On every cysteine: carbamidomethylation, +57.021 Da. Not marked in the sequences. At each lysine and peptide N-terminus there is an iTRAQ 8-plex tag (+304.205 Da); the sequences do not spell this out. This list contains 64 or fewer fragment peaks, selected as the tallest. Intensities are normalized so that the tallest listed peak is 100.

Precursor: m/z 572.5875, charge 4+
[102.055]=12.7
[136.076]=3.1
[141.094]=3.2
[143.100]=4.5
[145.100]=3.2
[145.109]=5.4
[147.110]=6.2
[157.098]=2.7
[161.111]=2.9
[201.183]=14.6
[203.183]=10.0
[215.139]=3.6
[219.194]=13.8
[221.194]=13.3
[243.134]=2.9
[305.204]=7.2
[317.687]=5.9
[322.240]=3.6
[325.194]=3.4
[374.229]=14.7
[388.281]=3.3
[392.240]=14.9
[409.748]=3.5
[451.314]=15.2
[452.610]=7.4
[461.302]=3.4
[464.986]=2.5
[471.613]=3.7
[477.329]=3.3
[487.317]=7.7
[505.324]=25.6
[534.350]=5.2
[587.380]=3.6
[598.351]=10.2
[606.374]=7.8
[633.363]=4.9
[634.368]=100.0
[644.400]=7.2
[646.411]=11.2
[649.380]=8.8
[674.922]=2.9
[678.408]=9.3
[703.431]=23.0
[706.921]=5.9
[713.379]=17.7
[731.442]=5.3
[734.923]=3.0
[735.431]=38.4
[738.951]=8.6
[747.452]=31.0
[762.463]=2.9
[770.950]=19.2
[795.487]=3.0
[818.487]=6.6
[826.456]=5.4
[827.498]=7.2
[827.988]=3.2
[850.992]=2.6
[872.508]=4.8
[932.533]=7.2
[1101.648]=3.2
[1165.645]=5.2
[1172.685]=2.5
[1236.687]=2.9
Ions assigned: 451.314: y1 +K; 598.351: y2 +M(+15.99); 713.379: y3 +D; 826.456: y4 +I; 678.408: y6(2+) +PK; 452.610: y6(3+); 706.921: y7(2+) +G; 471.613: y7(3+); 735.431: y8(2+) +G; 770.950: y9(2+) +A; 827.498: y10(2+) +L; 392.240: b1 +S; 505.324: b2 +I; 634.368: b3 +E; 747.452: b4 +L; 818.487: b5 +A; 932.533: b7 +GG; 731.442: b9(2+) +PK; 534.350: y2-CH4SO; 649.380: y3-CH4SO; 762.463: y4-CH4SO; 646.411: y6-CH4SO(2+); 674.922: y7-CH4SO(2+); 703.431: y8-CH4SO(2+); 738.951: y9-CH4SO(2+); 795.487: y10-CH4SO(2+); 487.317: b2-H2O; 477.329: a2; 606.374: a3; 215.139: int. IE-CO; 243.134: int. IE; 587.380: int. GPK; 644.400: int. GGPK; 102.055: imm. E; 827.988: y10(2+) iso1
Match: SIELAGGPKIDM(+15.99)K, 99%
Modified residues: oxidation on M12
Elemental formula: C80[13C]21H175N24[15N]3O29S
Precursor error: -7.7 ppm
Backbone bonds with an ion: 11 of 12
Observed mass: 2286.321 Da

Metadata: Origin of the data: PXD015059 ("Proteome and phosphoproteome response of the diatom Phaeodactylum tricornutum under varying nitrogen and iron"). Sample species: Phaeodactylum tricornutum. Sample conditions: material: cells; fraction: fraction 4. MS used: LTQ Orbitrap Velos.